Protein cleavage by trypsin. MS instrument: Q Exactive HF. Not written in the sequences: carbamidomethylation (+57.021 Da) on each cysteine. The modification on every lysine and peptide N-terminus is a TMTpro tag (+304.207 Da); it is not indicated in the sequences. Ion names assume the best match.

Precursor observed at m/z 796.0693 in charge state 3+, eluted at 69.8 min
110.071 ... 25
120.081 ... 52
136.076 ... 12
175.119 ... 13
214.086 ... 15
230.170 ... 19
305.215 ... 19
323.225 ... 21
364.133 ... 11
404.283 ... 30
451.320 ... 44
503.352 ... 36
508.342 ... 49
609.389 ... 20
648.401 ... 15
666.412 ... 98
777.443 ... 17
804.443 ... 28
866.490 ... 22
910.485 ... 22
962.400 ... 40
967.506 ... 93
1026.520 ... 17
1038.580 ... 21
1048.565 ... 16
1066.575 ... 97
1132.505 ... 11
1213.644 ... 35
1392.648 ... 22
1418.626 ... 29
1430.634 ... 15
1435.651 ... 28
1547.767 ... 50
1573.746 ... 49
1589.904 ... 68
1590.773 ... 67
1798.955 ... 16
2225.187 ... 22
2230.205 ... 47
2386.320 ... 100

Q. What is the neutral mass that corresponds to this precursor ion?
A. 2385.186 Da, i.e. (m/z − 1.00728) × 3.

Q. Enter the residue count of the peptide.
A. 16 residues in total.

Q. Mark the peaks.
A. y1 (451.320) | y2 (508.342) | y3 (609.389) | y6 (866.490) | y7 (1026.520) | b1 (404.283) | b2 (503.352) | b3 (666.412) | b5 (910.485) | b6 (967.506) | b7 (1066.575) | b8 (1213.644) | b3-H2O (648.401) | b4-H2O (777.443) | b7-H2O (1048.565) | b11-H2O (1573.746) | a7 (1038.580) | F immonium (120.081) | Y immonium (136.076) | intact tag (305.215)

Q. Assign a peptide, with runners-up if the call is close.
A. VVYEN[+0.9840]GVFM[+15.9949]CAEGTGK (98%)

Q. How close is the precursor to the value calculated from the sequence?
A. Calculated m/z: 796.0687; error: +0.8 ppm.

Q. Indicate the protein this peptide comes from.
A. Dihydropyrimidinase-related protein 5 (Dpysl5, Q9JHU0), residues 445 to 460.